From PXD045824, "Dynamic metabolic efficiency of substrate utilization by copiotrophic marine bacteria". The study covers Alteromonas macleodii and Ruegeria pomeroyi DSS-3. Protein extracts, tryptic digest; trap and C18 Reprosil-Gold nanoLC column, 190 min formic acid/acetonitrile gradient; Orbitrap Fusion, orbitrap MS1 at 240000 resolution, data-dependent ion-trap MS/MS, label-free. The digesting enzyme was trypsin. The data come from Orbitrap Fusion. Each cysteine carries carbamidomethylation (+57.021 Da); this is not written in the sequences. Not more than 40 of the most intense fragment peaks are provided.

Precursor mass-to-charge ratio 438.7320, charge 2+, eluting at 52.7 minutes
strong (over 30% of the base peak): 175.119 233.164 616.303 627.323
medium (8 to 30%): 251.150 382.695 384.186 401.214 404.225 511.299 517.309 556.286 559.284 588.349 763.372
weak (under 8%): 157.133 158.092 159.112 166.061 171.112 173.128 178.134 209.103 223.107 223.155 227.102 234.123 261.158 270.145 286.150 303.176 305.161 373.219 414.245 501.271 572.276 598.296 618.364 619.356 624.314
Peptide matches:
#1 LFGGTPER | 0.99
Theoretical neutral mass: 875.4501 Da
From protein: Signal peptidase I (lepB, Q5LNK4)
Residues: 96-103
Organism: Ruegeria pomeroyi
Observed mass: 875.449 Da
Peak assignments: y1-NH3 = 158.092; y1 = 175.119; internal-PE = 227.102; a2 = 233.164; b2 = 261.158; y2-H2O = 286.150; y3-NH3 = 384.186; y3 = 401.214; y5 = 559.284; y6-H2O = 598.296; y6 = 616.303; y7 = 763.372